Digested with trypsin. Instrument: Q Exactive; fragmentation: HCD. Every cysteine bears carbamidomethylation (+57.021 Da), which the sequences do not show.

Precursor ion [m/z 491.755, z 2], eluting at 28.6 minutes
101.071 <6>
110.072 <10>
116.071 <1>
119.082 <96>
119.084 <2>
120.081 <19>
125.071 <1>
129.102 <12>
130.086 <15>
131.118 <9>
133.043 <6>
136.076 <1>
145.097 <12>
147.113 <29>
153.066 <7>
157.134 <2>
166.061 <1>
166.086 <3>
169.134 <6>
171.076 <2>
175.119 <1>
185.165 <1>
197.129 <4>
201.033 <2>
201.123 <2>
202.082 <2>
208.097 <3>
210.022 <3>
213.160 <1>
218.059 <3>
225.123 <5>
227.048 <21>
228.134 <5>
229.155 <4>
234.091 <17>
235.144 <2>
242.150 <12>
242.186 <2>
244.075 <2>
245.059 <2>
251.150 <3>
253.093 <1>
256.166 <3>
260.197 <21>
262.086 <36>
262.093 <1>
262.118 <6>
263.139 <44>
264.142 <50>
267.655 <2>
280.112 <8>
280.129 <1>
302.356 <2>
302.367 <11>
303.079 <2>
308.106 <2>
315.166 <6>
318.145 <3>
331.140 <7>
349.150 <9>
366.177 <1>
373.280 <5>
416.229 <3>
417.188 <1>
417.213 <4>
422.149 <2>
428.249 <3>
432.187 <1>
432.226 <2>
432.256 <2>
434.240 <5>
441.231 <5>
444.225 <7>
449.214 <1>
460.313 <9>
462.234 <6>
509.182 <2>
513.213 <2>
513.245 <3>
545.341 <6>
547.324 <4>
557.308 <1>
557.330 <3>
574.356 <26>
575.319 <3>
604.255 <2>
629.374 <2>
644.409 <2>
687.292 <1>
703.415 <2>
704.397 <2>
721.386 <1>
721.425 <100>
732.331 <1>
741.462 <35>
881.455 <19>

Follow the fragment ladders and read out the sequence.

The precursor m/z of 491.755 at charge 2+ translates to a neutral mass of 981.495 Da.

For the y series, read from the C-terminus and start from water plus a proton (19.018):
y1 147.113: +128.095 = K
y2 260.197: +113.084 = L/I
y3 373.280: +113.083 = L/I
y4 460.313: +87.033 = S
y5 574.356: +114.043 = N
y6 721.425: +147.069 = F
y7 881.455: +160.030 = C(+57.02)
Spacing between the final y ion and MH+: 101.05 = T

Match: TCFNSLLK, calculated mass 981.495 Da. Caveat: nothing in these steps tells L from I.

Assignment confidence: 0.99
Fragment assignments:
F immonium: 120.081
y1-H2O: 129.102
y1-NH3: 130.086
C(cam) immonium: 133.043
y1: 147.113
a2: 234.091
y2-H2O: 242.186
b2-H2O: 244.075
y2: 260.197
b2: 262.086
int. NSL: 315.166
int. FNS-H2O: 331.140
int. FNS: 349.150
y3: 373.280
int. CFN: 422.149
int. NSLL: 428.249
y7-H2O++: 432.226
y7++: 441.231
y4: 460.313
int. FNSL: 462.234
int. CFNS: 509.182
y5-NH3: 557.330
y5: 574.356
y6-H2O: 703.415
y6-NH3: 704.397
y6: 721.425
y7: 881.455